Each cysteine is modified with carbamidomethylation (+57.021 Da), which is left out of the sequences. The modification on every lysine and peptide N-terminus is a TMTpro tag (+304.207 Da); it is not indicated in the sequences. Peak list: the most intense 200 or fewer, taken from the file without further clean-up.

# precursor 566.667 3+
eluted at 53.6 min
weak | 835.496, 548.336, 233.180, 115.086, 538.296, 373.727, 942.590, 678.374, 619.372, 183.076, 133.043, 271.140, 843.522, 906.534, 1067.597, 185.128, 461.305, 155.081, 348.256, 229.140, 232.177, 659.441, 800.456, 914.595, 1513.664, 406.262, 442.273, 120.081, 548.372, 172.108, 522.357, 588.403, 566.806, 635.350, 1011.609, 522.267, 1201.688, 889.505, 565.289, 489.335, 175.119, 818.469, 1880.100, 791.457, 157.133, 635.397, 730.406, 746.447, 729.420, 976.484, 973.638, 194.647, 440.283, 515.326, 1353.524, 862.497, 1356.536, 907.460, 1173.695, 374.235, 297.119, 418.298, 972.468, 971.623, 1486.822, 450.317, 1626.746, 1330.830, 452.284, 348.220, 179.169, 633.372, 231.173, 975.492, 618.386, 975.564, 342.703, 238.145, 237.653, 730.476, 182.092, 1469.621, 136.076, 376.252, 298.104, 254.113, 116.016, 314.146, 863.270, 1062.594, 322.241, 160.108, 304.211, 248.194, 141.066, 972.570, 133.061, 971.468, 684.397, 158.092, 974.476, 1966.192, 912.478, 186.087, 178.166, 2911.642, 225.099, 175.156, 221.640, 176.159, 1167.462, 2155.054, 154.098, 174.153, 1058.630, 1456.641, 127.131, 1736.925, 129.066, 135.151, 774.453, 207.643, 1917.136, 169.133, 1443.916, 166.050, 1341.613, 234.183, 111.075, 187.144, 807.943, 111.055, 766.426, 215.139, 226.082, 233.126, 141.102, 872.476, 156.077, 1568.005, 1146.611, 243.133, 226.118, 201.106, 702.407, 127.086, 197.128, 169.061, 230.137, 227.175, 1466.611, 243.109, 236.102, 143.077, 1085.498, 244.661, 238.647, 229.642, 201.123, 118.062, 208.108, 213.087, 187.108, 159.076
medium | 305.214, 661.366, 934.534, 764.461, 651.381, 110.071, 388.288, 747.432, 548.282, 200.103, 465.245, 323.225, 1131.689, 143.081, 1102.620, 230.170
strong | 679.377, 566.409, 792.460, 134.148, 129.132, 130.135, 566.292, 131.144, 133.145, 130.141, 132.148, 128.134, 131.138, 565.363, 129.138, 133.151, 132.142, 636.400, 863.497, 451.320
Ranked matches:
1. CTLLAAQANK, 99%
Calculated mass: 1696.9791 Da; Explained intensity: 72%; Cleavages seen: 7 of 9; Source protein: Ankyrin repeat and FYVE domain containing 1 (Ankfy1, A0A8I5Y6Q8); Organism: Rattus norvegicus; Order taken from the database: T2-L3, A8-N9
Annotated peaks:
451.320: y1 +K
636.400: y3 +AN
764.461: y4 +Q
835.496: y5 +A
906.534: y6 +A
465.245: b1 +C
679.377: b3 +TL
792.460: b4 +L
863.497: b5 +A
934.534: b6 +A
1062.594: b7 +Q
548.336: y2-17
618.386: y3-18
619.372: y3-17
746.447: y4-18
747.432: y4-17
818.469: y5-17
889.505: y6-17
548.282: b2-18
661.366: b3-18
774.453: b4-18
538.296: a2
651.381: a3
115.086: AA-28 internal
143.081: AA internal
157.133: LA-28 internal
158.092: AN-28 internal
172.108: AQ-28 internal
185.128: LA internal
186.087: AN internal
187.144: TL-28 internal
197.128: TL-18 internal
200.103: AQ internal
215.139: TL internal
227.175: LL internal
271.140: AAQ internal
314.146: QAN internal
133.043: imm C(cam)
305.214: cleaved tag
127.131: reporter
128.134: reporter
129.132: reporter
129.138: reporter
130.135: reporter
130.141: reporter
131.138: reporter
131.144: reporter
132.142: reporter
132.148: reporter
133.145: reporter
133.151: reporter
134.148: reporter
135.151: reporter
201.106: AQ internal 13C

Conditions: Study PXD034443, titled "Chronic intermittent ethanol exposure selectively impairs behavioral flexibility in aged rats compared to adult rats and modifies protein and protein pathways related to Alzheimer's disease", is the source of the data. The sample was obtained from Rattus norvegicus. Conditions of this sample: material: hippocampus; time: aged (70 weeks old at start); tmt mix: ethanol gavage and water gavage rats; fraction: 14. The proteins had been digested by trypsin. Instrument = Q Exactive HF.